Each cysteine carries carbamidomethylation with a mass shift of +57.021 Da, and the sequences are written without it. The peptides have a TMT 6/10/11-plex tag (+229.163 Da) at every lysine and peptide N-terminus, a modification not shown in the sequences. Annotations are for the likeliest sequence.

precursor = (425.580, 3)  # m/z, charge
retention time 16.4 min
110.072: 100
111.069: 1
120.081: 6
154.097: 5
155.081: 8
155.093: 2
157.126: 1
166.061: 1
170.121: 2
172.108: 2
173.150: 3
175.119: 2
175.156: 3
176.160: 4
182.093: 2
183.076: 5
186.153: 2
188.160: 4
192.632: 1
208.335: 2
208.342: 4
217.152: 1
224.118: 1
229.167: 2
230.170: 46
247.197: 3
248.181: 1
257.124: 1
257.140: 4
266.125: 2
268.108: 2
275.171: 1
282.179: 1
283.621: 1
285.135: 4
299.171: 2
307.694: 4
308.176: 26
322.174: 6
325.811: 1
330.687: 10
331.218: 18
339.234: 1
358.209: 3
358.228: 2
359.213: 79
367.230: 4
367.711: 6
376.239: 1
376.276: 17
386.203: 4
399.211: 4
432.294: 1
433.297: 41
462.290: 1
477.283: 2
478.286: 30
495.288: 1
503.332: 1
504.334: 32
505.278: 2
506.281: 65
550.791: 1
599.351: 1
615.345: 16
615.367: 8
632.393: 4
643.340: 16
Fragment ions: y1 +K = 376.276, y2 +G = 433.297, y2^2+ = 217.152, y3 +A = 504.334, y4 +Q = 632.393, b1 +E = 359.213, b2 +F = 506.281, b3 +H = 643.340, b3^2+ = 322.174, b4^2+ +Q = 386.203, y4-NH3 = 615.367, a1 = 331.218, a2 = 478.286, a3 = 615.345, int QAG = 257.124, int FH-CO = 257.140, int HQ = 266.125, int FH = 285.135, imm H = 110.072, imm F = 120.081, tag ion = 230.170
Match: EFHQAGK
Confidence: very high, 98%
Modified residues: only the fixed ones | Calculated monoisotopic mass: 1273.7185 Da | Bonds covered: 6 of 6 | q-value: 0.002 | From protein: Glutamine amidotransferase-like class 1 domain-containing protein 3, mitochondrial (GATD3, P0DPI2) | Protein positions: 165-171 | Observed mass: 1273.718 Da | Residues whose order the peaks leave open: none

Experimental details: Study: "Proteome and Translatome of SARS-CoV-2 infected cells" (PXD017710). Source species: Homo sapiens. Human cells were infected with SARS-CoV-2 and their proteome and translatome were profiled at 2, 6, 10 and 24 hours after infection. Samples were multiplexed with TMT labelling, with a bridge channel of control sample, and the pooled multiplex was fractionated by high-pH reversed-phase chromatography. Recorded for this sample: run type: fraction series; material: cells; fraction: 4. Cleavage enzyme: trypsin. Acquisition: HCD on Q Exactive HF.